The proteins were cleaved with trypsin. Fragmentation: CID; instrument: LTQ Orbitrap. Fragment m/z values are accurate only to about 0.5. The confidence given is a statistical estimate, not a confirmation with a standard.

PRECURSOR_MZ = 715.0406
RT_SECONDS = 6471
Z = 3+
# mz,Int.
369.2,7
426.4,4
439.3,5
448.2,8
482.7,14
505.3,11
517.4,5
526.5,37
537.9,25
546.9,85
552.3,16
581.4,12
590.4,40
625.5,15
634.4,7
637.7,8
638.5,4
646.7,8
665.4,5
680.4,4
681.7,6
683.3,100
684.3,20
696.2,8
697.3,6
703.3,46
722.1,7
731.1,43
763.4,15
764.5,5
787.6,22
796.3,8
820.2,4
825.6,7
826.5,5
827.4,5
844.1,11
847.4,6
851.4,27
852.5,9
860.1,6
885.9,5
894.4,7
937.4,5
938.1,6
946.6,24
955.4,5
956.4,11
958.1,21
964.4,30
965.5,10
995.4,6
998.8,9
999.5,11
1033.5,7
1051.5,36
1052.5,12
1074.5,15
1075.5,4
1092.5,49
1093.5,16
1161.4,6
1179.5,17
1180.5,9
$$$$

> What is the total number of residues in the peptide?
20 residues.

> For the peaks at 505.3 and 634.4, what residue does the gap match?
A difference of 129.1 is observed; it matches glutamate (E), residue mass 129.0.

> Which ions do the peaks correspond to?
y4 (448.2), y5 (505.3), y6 (634.4), y7 (763.4), y8 (894.4), y9 (995.4), y10 (1092.5), y10 2+ (546.9), y11 (1179.5), y11 2+ (590.4), y12 2+ (646.7), y14 2+ (731.1), y15 2+ (796.3), b4 (439.3), b5 (552.3), b6 (683.3), b8 (851.4), b9 (964.4), b9 2+ (482.7), b10 (1051.5), b10 2+ (526.5), b12 2+ (625.5), b18 2+ (955.4), b19 2+ (998.8), y10-H2O (1074.5), y10-H2O 2+ (537.9), y11-H2O (1161.4), y11-H2O 2+ (581.4), y12-H2O 2+ (637.7), y18-H2O 2+ (958.1), b10-H2O (1033.5), b18-H2O 2+ (946.6), b6 M+1 (684.3), y7 M+1 (764.5), b8 M+1 (852.5), b9 M+1 (965.5), b10 M+1 (1052.5), y10-H2O M+1 (1075.5), y10 M+1 (1093.5), y11 M+1 (1180.5)

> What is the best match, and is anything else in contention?
  PIDILMPALSPTMEEGTLSK | 0.99